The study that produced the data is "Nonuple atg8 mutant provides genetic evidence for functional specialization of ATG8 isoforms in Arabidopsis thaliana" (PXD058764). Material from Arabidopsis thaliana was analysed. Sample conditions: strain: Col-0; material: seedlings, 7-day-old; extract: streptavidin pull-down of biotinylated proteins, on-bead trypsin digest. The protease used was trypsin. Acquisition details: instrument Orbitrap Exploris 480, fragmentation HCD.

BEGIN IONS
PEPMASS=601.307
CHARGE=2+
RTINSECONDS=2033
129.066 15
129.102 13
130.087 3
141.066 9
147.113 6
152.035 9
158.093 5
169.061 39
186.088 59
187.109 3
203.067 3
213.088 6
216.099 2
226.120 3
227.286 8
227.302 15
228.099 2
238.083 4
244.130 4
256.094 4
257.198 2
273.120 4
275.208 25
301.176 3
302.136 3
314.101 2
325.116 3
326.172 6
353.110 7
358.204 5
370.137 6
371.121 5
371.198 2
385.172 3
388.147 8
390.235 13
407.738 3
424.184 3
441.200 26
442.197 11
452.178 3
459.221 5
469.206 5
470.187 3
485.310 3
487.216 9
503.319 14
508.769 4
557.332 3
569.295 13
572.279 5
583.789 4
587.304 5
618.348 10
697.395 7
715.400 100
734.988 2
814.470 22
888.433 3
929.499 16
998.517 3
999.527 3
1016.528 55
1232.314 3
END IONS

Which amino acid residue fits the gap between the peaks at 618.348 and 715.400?
Delta = 97.052; match: proline (P) (residue mass 97.053).

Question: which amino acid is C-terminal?
Lysine, symbol K.

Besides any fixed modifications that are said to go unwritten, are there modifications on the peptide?
No.

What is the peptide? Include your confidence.
GQSDVPDIDKK (high)

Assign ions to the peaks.
129.10 -> y(1)-H2O, 130.09 -> y(1)-NH3, 147.11 -> y(1), 158.09 -> a(2), 169.06 -> b(2)-NH3, 186.09 -> b(2), 203.07 -> internal SD, 213.09 -> internal PD, 216.10 -> internal QS, 244.13 -> internal DK, 256.09 -> b(3)-NH3, 257.20 -> y(2)-H2O, 273.12 -> b(3), 275.21 -> y(2), 302.14 -> internal SDV, 326.17 -> internal PDI, 358.20 -> y(6)^2+, 370.14 -> b(4)-H2O, 371.12 -> b(4)-NH3, 388.15 -> b(4), 390.24 -> y(3), 407.74 -> y(7)^2+, 441.20 -> internal PDID, 459.22 -> a(5), 469.21 -> b(5)-H2O, 470.19 -> b(5)-NH3, 485.31 -> y(4)-H2O, 487.22 -> b(5), 503.32 -> y(4), 508.77 -> y(9)^2+, 569.30 -> internal PDIDK, 618.35 -> y(5), 697.40 -> y(6)-H2O, 715.40 -> y(6), 814.47 -> y(7), 929.50 -> y(8), 998.52 -> y(9)-H2O, 999.53 -> y(9)-H2O isotope, 1016.53 -> y(9)

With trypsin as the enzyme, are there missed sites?
The enzyme failed to cut after K10, giving a count of 1.

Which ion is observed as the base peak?
You are looking at y(6) at m/z 715.400, which corresponds to the last 6 residues (PDIDKK), charge 1+.

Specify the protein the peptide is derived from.
Autophagy-related protein 8a (ATG8A, Q8LEM4), residues 38 to 48; number of other genes with the same peptide: 3.

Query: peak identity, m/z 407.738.
It is y(7)^2+ at m/z 407.738: the last 7 residues (VPDIDKK), charge 2+.